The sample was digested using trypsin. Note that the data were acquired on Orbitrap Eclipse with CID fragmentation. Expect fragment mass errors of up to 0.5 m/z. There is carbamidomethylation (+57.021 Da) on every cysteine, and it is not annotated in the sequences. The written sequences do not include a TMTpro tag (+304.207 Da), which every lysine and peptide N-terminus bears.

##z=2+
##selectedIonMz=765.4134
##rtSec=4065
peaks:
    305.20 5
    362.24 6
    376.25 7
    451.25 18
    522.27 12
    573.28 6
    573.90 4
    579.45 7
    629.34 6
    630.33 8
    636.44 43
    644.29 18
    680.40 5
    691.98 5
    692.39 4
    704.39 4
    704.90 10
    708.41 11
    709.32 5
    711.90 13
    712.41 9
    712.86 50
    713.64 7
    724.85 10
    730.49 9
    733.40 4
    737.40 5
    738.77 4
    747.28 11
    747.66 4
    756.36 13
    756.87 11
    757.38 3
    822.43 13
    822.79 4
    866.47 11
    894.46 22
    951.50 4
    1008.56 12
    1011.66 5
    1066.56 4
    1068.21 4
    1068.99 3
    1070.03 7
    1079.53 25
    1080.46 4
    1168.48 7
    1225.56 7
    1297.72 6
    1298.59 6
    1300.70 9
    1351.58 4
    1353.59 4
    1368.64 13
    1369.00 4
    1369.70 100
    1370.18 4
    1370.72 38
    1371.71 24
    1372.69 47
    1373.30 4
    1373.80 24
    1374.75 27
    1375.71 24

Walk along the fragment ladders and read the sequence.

The neutral mass calculated from the precursor m/z 765.4134 and charge 2+ is 1528.812 Da.

y-ion ladder, read starting at the C-terminus, from H2O plus a proton (19.018):
y1 451.25: +432.23 = K(+304.21)
y2 579.45: +128.20 = Q
y3 636.44: +56.99 = G
y4 822.43: +185.99 = W
y5 1008.56: +186.13 = W
End of the y ladder to MH+: 521.26 = a gap that may be C(+57.02) + G, after taking off the terminal +304.21 (this step gives no order)

The b series is read from the N-terminus and starts from a proton (1.007):
b1 362.24: +361.23 = G with the terminal +304.21
b2 522.27: +160.03 = C(+57.02)
b3 708.41: +186.14 = W
b4 894.46: +186.05 = W
b5 951.50: +57.04 = G
b6 1079.53: +128.03 = Q
Remaining mass between the last b ion and MH+ - H2O: 432.28 = K(+304.21)

Match: GCWWGQK, calculated mass 1528.811 Da.

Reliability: 0.99
Fragment annotation:
- 362.24: b1
- 451.25: y1
- 522.27: b2
- 579.45: y2
- 636.44: y3
- 680.40: a3
- 708.41: b3
- 709.32: b3 isotope
- 756.36: p-H2O^2
- 822.43: y4
- 866.47: a4
- 894.46: b4
- 951.50: b5
- 1008.56: y5
- 1079.53: b6
- 1080.46: b6 isotope